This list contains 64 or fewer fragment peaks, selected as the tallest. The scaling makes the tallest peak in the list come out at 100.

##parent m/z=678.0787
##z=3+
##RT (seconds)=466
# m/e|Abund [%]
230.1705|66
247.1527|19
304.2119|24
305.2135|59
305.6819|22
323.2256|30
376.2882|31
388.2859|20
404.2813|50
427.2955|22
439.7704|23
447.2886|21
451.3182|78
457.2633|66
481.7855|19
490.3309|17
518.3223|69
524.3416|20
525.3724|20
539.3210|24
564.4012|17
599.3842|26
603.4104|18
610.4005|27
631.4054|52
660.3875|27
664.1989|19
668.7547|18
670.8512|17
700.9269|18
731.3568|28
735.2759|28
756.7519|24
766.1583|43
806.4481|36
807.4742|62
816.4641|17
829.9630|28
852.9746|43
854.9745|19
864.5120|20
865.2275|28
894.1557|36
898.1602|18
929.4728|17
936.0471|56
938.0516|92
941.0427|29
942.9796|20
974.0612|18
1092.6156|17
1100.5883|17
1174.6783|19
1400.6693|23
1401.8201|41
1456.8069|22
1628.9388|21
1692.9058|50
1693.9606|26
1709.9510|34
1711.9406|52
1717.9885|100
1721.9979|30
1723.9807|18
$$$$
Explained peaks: y1 451.32, y4 807.47, y6 1092.62, y9 1401.82, y11 1628.94, b1 404.28, b2 518.32, b3 631.41, a1 376.29, a2 490.33, a3 603.41, cleaved tag 305.21
Proposed peptide: [TMTpro]-VNLPIVERPVC[Carbamidomethyl]K[TMTpro]
Estimated confidence: 0.90
Other possibilities: [TMTpro]-VNLPLVERPVC[Carbamidomethyl]K[TMTpro] 0.10
I/L variants: identical fragment masses.
PTMs: a TMTpro tag on the N-terminus, carbamidomethylation on C11 and a TMTpro tag on K12
Formula: C79[13C]14H160N20[15N]4O23S
Calculated monoisotopic mass: 2031.2160 Da
Precursor error: -0.8 ppm
Share of listed intensity explained: 25%
Observed mass: 2031.214 Da

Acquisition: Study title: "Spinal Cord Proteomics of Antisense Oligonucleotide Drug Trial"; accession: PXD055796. The sample was prepared from Homo sapiens. Experimental condition: run type: fraction series; material: spinal cord tissue; extract: high-pH reversed-phase peptide fraction; fraction: 25. The digest was prepared with trypsin. Fragmentation: HCD; instrument: Orbitrap Astral.